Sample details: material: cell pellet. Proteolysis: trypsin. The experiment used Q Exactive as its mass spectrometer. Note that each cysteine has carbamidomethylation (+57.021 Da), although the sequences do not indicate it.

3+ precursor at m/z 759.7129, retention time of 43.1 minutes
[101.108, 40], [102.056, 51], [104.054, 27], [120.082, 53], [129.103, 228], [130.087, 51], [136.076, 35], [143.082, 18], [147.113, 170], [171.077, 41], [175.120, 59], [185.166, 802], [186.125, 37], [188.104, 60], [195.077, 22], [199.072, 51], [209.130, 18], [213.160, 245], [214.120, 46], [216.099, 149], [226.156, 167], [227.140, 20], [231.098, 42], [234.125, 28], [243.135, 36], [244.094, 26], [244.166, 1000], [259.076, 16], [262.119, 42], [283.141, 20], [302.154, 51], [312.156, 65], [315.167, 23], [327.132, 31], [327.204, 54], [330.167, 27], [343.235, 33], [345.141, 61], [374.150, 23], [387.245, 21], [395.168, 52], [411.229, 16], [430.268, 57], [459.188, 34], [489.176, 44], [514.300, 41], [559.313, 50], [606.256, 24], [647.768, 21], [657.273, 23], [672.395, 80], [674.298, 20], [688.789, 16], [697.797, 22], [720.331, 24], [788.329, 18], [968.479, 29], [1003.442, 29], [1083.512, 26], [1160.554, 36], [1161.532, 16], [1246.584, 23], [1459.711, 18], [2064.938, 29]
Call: IVNTENFNGKDCNVIESVPK [99%]
Elemental formula: C97H157N27O34S; Precursor mass error: +2.7 ppm; Share of listed intensity explained: 83%; Bond coverage: 10 of 19; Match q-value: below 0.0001; Order not shown by the fragments: I1-V2, T4-F7, N8-K10, D11-V14
Matched peaks:
[101.108, 40] = K immonium, [102.056, 51] = E immonium, [104.054, 27] = unassigned, [120.082, 53] = F immonium, [129.103, 228] = y1-H2O, [130.087, 51] = y1-NH3, [136.076, 35] = unassigned, [143.082, 18] = unassigned, [147.113, 170] = y1, [171.077, 41] = unassigned, [175.120, 59] = unassigned, [185.166, 802] = a2, [186.125, 37] = GK internal, [188.104, 60] = NT-CO internal, [195.077, 22] = unassigned, [199.072, 51] = unassigned, [209.130, 18] = unassigned, [213.160, 245] = b2, [214.120, 46] = VN internal, [216.099, 149] = NT internal, [226.156, 167] = y2-H2O, [227.140, 20] = y2-NH3, [231.098, 42] = TE internal, [234.125, 28] = NF-CO internal, [243.135, 36] = IE internal, [244.094, 26] = EN internal, [244.166, 1000] = y2, [259.076, 16] = unassigned, [262.119, 42] = NF internal, [283.141, 20] = unassigned, [302.154, 51] = unassigned, [312.156, 65] = IES-H2O internal, [315.167, 23] = VNT internal, [327.132, 31] = NTE-H2O internal, [327.204, 54] = b3, [330.167, 27] = IES internal, [343.235, 33] = y3, [345.141, 61] = NTE internal, [374.150, 23] = CNV internal, [387.245, 21] = unassigned, [395.168, 52] = unassigned, [411.229, 16] = b4-NH3, [430.268, 57] = y4, [459.188, 34] = NTEN internal, [489.176, 44] = DCNV internal, [514.300, 41] = unassigned, [559.313, 50] = y5, [606.256, 24] = unassigned, [647.768, 21] = unassigned, [657.273, 23] = unassigned, [672.395, 80] = y6, [674.298, 20] = unassigned, [688.789, 16] = unassigned, [697.797, 22] = unassigned, [720.331, 24] = unassigned, [788.329, 18] = unassigned, [968.479, 29] = unassigned, [1003.442, 29] = unassigned, [1083.512, 26] = unassigned, [1160.554, 36] = y10, [1161.532, 16] = unassigned, [1246.584, 23] = unassigned, [1459.711, 18] = y13, [2064.938, 29] = unassigned